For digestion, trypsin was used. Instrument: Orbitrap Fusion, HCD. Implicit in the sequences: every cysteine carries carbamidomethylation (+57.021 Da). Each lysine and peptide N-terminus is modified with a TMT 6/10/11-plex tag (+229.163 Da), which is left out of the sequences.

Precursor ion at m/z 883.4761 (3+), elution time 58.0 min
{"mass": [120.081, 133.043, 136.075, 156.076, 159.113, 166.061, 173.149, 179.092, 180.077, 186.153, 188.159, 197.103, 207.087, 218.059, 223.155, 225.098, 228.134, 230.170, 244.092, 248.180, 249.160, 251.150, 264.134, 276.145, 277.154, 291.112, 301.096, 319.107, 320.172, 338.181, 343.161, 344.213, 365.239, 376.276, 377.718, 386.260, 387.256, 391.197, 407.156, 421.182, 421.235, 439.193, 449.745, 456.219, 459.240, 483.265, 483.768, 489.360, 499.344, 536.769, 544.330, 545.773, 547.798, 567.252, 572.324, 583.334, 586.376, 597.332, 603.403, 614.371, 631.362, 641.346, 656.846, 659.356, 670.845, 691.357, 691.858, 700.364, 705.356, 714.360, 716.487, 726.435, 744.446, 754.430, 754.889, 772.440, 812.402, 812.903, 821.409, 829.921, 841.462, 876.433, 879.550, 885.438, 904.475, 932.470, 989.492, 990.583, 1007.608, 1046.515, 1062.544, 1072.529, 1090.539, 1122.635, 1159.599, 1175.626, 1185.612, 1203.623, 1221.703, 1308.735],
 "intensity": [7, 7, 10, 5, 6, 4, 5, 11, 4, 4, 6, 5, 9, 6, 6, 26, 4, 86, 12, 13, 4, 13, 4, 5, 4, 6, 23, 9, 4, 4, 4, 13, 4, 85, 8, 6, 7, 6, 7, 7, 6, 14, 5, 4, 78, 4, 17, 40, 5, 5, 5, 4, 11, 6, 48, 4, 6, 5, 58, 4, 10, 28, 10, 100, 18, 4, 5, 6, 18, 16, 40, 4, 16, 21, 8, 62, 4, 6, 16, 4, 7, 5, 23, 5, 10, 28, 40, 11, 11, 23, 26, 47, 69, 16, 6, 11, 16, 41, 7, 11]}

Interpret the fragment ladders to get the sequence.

Precursor m/z 883.4761 at 3+ works out to 2647.406 Da neutral mass.

Take water plus a proton (19.018) as the start and read the y series from the C-terminus:
y1 376.276: +357.258 = K(+229.16)
y2 489.360: +113.084 = L/I
y3 603.403: +114.043 = N
y4 716.487: +113.084 = L/I
y5 879.550: +163.063 = Y
y6 1007.608: +128.058 = Q
y7 1122.635: +115.027 = D
y8 1221.703: +99.068 = V
y9 1308.735: +87.032 = S
Mass difference, last y ion to MH+: 1339.68 = unidentified residues

b series, N-terminal end first, starting from the mass of a proton (1.007):
b1 344.213: +343.206 = N with the terminal +229.16
b2 459.240: +115.027 = D
b3 572.324: +113.084 = L/I
b4 659.356: +87.032 = S
b5 772.440: +113.084 = L/I
b6 932.470: +160.030 = C(+57.02)
b7 989.492: +57.022 = G
b8 1090.539: +101.047 = T
b9 1203.623: +113.084 = L/I

b 1203.623 plus y 1308.735 differs from the neutral mass plus two protons by 137.06 = H

Match: NDLSICGTLHSVDQYLNIK, calculated mass 2647.405 Da. These steps cannot tell L from I.

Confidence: 99%
Annotation: [(133.043, "immonium C(cam)"), (136.075, "immonium Y"), (197.103, "internal HS-CO"), (207.087, "internal HS-H2O"), (218.059, "internal CG"), (223.155, "internal LH-CO"), (225.098, "internal HS"), (228.134, "internal LN"), (230.170, "whole tag"), (244.092, "internal DQ"), (249.160, "internal YL-CO"), (251.150, "internal LH"), (277.154, "internal YL"), (301.096, "internal CGT-H2O"), (319.107, "internal CGT"), (320.172, "internal LHS-H2O"), (338.181, "internal LHS"), (343.161, "internal VDQ"), (344.213, "b1"), (376.276, "y1"), (391.197, "internal YLN"), (407.156, "internal DQY"), (439.193, "internal HSVD"), (459.240, "b2"), (489.360, "y2"), (544.330, "a3"), (572.324, "b3"), (586.376, "y3-NH3"), (603.403, "y3"), (631.362, "a4"), (641.346, "b4-H2O"), (659.356, "b4"), (670.845, "b10^2+"), (705.356, "b11-H2O^2+"), (714.360, "b11^2+"), (716.487, "y4"), (744.446, "a5"), (754.430, "b5-H2O"), (754.889, "b12-H2O^2+"), (772.440, "b5"), (812.402, "b13-H2O^2+"), (812.903, "b13-H2O^2+ iso1"), (821.409, "b13^2+"), (876.433, "b14-H2O^2+"), (879.550, "y5"), (885.438, "b14^2+"), (904.475, "a6"), (932.470, "b6"), (989.492, "b7"), (990.583, "y6-NH3"), (1007.608, "y6"), (1062.544, "a8"), (1072.529, "b8-H2O"), (1090.539, "b8"), (1122.635, "y7"), (1175.626, "a9"), (1185.612, "b9-H2O"), (1203.623, "b9"), (1221.703, "y8"), (1308.735, "y9")]